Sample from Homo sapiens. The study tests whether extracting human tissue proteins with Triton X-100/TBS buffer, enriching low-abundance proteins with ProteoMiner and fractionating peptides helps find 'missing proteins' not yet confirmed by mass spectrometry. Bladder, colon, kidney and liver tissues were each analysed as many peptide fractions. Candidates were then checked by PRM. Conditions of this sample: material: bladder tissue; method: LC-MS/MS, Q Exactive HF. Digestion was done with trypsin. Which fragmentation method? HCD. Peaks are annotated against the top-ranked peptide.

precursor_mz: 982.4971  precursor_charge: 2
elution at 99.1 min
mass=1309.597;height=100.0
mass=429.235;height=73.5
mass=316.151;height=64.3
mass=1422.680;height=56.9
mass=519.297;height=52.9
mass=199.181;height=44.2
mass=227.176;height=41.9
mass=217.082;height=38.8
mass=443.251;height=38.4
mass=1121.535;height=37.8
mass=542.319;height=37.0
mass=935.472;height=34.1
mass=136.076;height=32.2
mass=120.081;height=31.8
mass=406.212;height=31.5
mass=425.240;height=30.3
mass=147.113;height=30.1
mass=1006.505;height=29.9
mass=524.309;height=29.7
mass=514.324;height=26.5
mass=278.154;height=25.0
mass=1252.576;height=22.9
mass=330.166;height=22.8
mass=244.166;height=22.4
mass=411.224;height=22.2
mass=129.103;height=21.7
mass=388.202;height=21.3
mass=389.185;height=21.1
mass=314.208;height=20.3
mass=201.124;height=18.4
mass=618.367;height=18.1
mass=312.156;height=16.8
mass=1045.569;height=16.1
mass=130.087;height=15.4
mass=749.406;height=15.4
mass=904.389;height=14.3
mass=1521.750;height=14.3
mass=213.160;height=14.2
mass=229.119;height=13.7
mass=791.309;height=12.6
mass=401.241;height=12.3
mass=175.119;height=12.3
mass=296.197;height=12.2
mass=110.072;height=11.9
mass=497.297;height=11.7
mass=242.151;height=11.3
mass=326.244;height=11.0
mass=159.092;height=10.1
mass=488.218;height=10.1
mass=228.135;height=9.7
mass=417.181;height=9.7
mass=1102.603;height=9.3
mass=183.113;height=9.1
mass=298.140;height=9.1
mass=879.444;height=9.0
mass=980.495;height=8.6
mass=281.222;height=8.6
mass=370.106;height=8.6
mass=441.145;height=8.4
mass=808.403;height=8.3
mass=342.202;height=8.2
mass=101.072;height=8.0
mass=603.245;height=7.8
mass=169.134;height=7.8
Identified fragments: {"y1 +K": 147.113, "y2 +M": 278.154, "y3 +Q": 406.212, "y4 +I": 519.297, "y5 +V": 618.367, "y6 +M": 749.406, "y8 +GE": 935.472, "y9 +A": 1006.505, "y10 +D": 1121.535, "y11 +M": 1252.576, "y12 +G": 1309.597, "y13 +L": 1422.680, "y14 +V": 1521.750, "b2 +IL": 227.176, "b3 +S": 314.208, "b4 +E": 443.251, "b5 +V": 542.319, "y1-H2O": 129.103, "y1-NH3": 130.087, "y3-H2O": 388.202, "y3-NH3": 389.185, "b3-H2O": 296.197, "b4-H2O": 425.240, "b5-H2O": 524.309, "a2": 199.181, "a5": 514.324, "internal LS-H2O": 183.113, "internal LS": 201.124, "internal VL": 213.160, "internal SE": 217.082, "internal EV": 229.119, "internal IQ": 242.151, "internal SEV-H2O": 298.140, "internal LSE-H2O": 312.156, "internal SEV": 316.151, "internal LSE": 330.166, "internal EVL": 342.202, "internal LGMD": 417.181, "internal LSEV": 429.235, "Q immonium": 101.072}
Peptide candidates:
- ILSEVLGMDAGEMVIQMK (prob. 99%)
Modified residues: none; Elemental formula: C84H146N20O27S3; Precursor error: -1.6 ppm; Intensity explained: 78%; Bond coverage: 15 of 17; From protein: HEAT repeat-containing protein 3 (HEATR3, Q7Z4Q2); Residues: 279-296; Species: Homo sapiens; Precursor neutral mass: 1962.980 Da